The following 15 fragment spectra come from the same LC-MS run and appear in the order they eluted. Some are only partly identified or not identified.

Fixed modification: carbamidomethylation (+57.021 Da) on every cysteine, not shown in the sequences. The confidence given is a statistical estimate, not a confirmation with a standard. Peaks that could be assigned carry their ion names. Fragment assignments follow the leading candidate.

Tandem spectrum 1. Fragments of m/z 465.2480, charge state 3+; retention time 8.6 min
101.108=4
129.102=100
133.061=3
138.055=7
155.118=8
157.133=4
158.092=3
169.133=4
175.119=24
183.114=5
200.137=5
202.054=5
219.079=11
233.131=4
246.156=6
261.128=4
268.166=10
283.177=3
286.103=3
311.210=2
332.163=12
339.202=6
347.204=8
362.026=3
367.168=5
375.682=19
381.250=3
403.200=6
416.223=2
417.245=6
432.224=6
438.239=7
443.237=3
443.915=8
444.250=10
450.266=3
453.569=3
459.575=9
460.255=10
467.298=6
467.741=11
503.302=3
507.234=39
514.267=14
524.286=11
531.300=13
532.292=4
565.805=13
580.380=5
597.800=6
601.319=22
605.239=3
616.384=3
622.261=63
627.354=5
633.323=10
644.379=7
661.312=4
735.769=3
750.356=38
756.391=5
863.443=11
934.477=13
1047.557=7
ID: unknown

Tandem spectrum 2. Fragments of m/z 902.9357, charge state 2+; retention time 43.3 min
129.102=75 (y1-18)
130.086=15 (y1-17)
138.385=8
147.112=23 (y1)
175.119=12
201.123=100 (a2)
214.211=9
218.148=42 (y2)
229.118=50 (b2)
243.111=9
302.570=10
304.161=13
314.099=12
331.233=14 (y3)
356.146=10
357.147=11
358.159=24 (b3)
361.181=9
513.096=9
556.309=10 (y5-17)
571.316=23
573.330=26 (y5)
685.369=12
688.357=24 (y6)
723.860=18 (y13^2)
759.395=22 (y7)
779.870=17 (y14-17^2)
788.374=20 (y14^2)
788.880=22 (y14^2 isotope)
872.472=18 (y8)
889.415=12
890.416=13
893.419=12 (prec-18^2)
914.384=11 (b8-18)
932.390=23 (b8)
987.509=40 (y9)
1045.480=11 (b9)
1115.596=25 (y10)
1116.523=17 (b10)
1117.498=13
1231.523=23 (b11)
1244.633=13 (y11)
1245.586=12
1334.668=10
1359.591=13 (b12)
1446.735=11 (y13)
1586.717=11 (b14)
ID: DIESDEKDLADQNIAK selected as M+1
Est. probability: 0.99
Lower-ranked matches: none

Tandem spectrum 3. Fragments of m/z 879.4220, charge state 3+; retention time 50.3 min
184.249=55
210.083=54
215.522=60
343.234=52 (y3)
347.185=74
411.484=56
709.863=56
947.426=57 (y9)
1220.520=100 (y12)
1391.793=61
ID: WDRVEIAM[Oxidation]QGIVSGEGEESSDPVK selected as M+2
Est. probability: 0.50
Lower-ranked matches: W[Oxidation]DRVEIAMQGIVSGEGEESSDPVK selected as M+2 (prob. 0.05)
Positional isomers that this scan does not fully resolve.

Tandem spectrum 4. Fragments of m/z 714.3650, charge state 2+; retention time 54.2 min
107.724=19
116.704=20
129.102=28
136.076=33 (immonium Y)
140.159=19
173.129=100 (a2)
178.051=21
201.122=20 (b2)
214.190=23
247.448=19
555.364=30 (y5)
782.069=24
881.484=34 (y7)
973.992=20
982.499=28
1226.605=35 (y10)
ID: TVDETYYPGLIR selected as M+1
Est. probability: 0.80
Lower-ranked matches: none

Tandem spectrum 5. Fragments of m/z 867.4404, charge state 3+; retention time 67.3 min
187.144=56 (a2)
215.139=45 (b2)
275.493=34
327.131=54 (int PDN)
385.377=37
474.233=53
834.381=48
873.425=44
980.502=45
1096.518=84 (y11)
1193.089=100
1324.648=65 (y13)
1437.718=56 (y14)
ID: LTPDNVGVDHIIEVGGSGTLNESFK selected as M+2
Est. probability: 0.50
Lower-ranked matches: LTPDN[Deamidated]VGVDHIIEVGGSGTLNESFK selected as M+1 (prob. 0.10)
The extra dalton could be deamidation or an isotope peak.

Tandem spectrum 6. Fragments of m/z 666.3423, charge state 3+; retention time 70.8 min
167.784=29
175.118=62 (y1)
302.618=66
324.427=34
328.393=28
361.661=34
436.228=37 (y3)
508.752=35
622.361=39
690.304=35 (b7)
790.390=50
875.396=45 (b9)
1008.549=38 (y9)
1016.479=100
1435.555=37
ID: M[Oxidation]VLSGGEANLASTSILFNR selected as M+1
Est. probability: 0.75
Lower-ranked matches: none

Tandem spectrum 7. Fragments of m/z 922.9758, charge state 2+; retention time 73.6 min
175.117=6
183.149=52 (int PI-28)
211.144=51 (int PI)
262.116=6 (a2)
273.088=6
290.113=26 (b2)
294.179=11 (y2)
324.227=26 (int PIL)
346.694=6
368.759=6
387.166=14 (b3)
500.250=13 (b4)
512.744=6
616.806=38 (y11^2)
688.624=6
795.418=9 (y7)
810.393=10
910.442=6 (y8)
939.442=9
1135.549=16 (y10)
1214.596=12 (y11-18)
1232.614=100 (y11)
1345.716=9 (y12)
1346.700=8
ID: SW[Oxidation]PILPPQDTSLAEFK
Est. probability: 0.75
Lower-ranked matches: none

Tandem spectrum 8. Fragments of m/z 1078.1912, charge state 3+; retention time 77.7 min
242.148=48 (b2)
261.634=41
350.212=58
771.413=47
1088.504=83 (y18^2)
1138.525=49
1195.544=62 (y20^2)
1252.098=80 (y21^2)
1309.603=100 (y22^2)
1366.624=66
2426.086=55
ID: IQEELDLDVLVHGEPERNDMVQYFGER selected as M+2
Est. probability: 0.60
Lower-ranked matches: none

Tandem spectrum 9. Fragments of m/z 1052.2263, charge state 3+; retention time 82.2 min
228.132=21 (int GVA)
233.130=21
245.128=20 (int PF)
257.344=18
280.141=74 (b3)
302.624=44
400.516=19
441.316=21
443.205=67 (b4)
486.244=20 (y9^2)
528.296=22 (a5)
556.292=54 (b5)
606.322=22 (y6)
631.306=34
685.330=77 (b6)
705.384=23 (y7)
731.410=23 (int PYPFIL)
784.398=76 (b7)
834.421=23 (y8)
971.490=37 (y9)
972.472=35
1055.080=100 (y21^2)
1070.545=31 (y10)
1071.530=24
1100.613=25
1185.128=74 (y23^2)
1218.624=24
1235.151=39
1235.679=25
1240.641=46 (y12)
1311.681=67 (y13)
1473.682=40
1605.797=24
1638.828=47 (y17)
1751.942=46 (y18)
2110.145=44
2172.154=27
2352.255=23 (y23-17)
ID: AHAYIEVPYPFILGNGVAGIVHEVGSSVTR selected as M+2
Est. probability: 0.99
Lower-ranked matches: none

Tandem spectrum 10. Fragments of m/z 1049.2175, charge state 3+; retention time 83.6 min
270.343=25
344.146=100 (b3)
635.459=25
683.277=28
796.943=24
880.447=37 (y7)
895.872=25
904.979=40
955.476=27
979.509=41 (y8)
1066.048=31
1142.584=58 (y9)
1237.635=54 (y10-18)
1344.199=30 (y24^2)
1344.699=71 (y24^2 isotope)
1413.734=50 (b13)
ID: DVEIDVETIDKVGGFIGTLYVNKENFTK selected as M+2
Est. probability: 0.60
Lower-ranked matches: none

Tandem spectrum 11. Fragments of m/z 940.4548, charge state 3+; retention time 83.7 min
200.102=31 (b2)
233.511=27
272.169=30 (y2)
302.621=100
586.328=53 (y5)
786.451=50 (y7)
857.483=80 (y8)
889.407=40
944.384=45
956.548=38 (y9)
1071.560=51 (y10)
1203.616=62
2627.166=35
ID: AQVSVDM[Oxidation]FLFSSQ[Deamidated]YQDVASLSNLPR
Est. probability: 0.50
Lower-ranked matches: AQVSVDM[Oxidation]FLFSSQYQ[Deamidated]DVASLSNLPR (prob. 0.25); AQVSVDM[Oxidation]FLFSSQYQDVASLSNLPR selected as M+1 (prob. 0.15)
The extra dalton could be deamidation or an isotope peak.

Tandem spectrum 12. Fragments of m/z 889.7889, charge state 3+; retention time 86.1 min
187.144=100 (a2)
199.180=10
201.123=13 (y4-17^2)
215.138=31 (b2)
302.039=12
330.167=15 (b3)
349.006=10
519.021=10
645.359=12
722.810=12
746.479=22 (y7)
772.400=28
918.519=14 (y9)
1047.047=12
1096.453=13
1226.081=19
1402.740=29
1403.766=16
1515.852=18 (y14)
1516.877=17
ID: TIDEDAYDNILWNALGDSLKASLK selected as M+2
Est. probability: 0.50
Lower-ranked matches: none

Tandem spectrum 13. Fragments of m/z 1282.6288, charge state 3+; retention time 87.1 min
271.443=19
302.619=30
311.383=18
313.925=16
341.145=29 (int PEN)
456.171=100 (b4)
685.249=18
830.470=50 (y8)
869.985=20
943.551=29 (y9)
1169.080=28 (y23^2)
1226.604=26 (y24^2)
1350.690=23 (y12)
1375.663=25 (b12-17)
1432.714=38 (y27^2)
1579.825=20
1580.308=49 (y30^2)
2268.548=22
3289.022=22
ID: NDPENDPVVLWLN[Deamidated]GGPGCSSLTGLFMELGPSSINKK selected as M+2
Est. probability: 0.60
Lower-ranked matches: none

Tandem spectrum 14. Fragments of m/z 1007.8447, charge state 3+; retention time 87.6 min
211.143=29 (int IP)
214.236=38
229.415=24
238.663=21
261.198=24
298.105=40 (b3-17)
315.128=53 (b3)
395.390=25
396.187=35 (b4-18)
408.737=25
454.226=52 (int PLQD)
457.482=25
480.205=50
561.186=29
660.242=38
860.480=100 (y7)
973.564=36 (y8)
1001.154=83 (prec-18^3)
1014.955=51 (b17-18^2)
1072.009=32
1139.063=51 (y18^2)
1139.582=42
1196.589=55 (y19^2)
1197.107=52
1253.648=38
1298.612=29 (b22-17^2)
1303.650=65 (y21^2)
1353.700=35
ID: QGEVTIDQIWDRFEVDDIPLQDFLK selected as M+2
Est. probability: 0.90
Lower-ranked matches: none

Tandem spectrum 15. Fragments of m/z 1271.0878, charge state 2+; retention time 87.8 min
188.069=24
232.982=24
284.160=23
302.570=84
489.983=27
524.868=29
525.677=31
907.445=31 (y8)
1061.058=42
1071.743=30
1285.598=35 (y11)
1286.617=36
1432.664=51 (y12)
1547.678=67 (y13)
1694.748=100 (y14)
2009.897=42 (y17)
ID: NTTDVTTLFDFCFAENGLTAFR selected as M+1
Est. probability: 0.45
Lower-ranked matches: N[Deamidated]TTDVTTLFDFCFAENGLTAFR (prob. 0.15)
The extra dalton could be deamidation or an isotope peak.

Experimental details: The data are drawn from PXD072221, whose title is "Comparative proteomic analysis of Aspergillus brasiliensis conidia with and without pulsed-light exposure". Sample from Aspergillus brasiliensis CBS 101740. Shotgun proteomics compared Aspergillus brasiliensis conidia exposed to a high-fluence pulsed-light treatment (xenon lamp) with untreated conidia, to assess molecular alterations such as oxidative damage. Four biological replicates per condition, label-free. Proteins briefly migrated in SDS-PAGE, excised as a single band, cysteines alkylated, trypsin digested; label-free LC-MS/MS on a Q Exactive HF. The sample: strain: CBS 101740; material: conidia; treatment: pulsed light; dose: 1.24 J/cm2. Digested with trypsin. Acquired on Q Exactive HF.